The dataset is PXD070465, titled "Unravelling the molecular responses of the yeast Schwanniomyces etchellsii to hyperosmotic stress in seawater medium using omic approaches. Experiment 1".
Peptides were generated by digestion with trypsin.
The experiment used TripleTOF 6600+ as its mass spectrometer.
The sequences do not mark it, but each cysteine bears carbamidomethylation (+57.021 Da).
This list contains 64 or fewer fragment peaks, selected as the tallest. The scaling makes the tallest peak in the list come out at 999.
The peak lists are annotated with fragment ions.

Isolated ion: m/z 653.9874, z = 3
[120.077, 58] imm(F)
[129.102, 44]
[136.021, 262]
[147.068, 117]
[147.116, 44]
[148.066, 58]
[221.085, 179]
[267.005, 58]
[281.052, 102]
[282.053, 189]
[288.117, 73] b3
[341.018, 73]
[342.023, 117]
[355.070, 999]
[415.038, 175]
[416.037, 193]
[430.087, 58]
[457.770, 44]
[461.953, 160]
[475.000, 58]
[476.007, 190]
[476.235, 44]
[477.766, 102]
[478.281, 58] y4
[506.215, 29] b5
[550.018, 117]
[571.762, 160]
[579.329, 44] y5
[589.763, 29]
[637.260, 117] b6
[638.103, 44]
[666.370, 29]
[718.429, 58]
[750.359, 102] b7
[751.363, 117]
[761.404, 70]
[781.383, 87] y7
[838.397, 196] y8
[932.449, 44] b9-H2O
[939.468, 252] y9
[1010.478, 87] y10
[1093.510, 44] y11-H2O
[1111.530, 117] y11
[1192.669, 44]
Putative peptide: TGEAFMIVTATGDSTFVGR [almost certain, 99%]
PTMs: none; Calculated monoisotopic mass: 1958.9408 Da; Share of listed intensity explained: 25%; Cleavages seen: 11 of 18; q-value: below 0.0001; Stretches of unproven order: T1-E3, A4-F5, D13-S14, F16-R19